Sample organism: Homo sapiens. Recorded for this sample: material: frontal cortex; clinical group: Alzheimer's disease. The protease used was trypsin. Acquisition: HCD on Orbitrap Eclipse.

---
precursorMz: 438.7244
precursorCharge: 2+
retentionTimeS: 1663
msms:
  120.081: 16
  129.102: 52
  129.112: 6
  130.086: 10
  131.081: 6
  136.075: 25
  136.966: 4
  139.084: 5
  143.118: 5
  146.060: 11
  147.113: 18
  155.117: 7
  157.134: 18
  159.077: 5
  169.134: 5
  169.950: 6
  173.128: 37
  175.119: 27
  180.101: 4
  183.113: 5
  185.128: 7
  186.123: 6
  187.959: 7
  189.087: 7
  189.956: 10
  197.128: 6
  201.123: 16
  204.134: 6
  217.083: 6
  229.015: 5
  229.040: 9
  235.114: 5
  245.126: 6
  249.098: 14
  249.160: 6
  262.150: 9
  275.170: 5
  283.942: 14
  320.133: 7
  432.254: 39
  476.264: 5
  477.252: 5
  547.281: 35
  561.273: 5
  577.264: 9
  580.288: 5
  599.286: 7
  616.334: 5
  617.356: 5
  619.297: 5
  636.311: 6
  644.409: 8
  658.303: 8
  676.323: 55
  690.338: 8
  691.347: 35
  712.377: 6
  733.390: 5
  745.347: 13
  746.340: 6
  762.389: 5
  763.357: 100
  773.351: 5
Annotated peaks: 175.119 is y1 +R | 262.150 is y2 +S | 432.254 is y4 +GI | 547.281 is y5 +D | 676.323 is y6 +E | 763.357 is y7 +S | 201.123 is b2 +LS | 245.126 is y2-NH3 | 745.347 is y7-H2O | 183.113 is b2-H2O | 173.128 is a2 | 189.087 is internal SE-CO | 217.083 is internal SE | 129.112 is imm(R)
Proposed sequence: LSEDGISR
Assignment confidence: 99%
Modified residues: none
Formula: C35H61N11O15
Bond coverage: 6 of 7
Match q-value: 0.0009
Protein: Kinase non-catalytic C-lobe domain-containing protein 1 (KNDC1, Q76NI1)
Residues: 1404-1411
Taxon: Homo sapiens
Observed mass: 875.434 Da
Residues whose order the peaks leave open: G5-I6